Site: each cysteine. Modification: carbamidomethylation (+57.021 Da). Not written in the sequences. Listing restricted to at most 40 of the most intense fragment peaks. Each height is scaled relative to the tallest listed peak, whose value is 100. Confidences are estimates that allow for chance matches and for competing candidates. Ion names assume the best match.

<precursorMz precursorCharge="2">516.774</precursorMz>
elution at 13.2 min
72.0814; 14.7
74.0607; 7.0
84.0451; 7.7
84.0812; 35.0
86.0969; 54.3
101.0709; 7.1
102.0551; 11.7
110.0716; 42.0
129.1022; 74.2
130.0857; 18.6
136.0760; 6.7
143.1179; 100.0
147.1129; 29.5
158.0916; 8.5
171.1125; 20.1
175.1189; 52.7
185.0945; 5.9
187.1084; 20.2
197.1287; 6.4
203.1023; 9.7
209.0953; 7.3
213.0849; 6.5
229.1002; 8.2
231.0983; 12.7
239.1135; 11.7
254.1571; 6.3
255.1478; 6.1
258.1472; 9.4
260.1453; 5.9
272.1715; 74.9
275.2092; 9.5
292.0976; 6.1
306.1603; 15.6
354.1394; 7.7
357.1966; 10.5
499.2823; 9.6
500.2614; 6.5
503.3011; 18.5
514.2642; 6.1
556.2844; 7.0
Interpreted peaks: 147.1129 = y1 | 275.2092 = y2 | 503.3011 = y4 | 171.1125 = b2 | 129.1022 = y1-H2O | 130.0857 = y1-NH3 | 143.1179 = a2 | 357.1966 = int(PMK) | 74.0607 = imm. T | 84.0451 = imm. E-H2O | 84.0812 = imm. K-NH3 | 86.0969 = imm. L/I | 102.0551 = imm. E
Assignment: GITEEPMKK
ID confidence: high
Modifications: none; Molecular formula: C44H77N11O15S; Monoisotopic mass: 1031.5321 Da; Share of listed intensity explained: 51%; Bonds covered: 4 of 8; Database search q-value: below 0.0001; Protein's organism: Mus musculus; Measured neutral mass: 1031.533 Da; Stretches of unproven order: G1-I2, T3-E5, P6-M7

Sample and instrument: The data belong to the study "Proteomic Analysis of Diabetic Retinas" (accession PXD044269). The sample was obtained from Mus musculus. The study asks how diabetes changes the retinal proteome and O-glycoproteome in mice. Retinas from streptozotocin-induced diabetic and vehicle-treated control mice were taken 12 weeks after injection and analysed by global GeLC-MS/MS proteomics, with a separate O-glycan enriched workflow. Sample conditions: strain: C57BL/6J; material: retina; extract: global proteome (no glycan enrichment). enzyme=trypsin. Run on LTQ Orbitrap Velos, fragmented with HCD.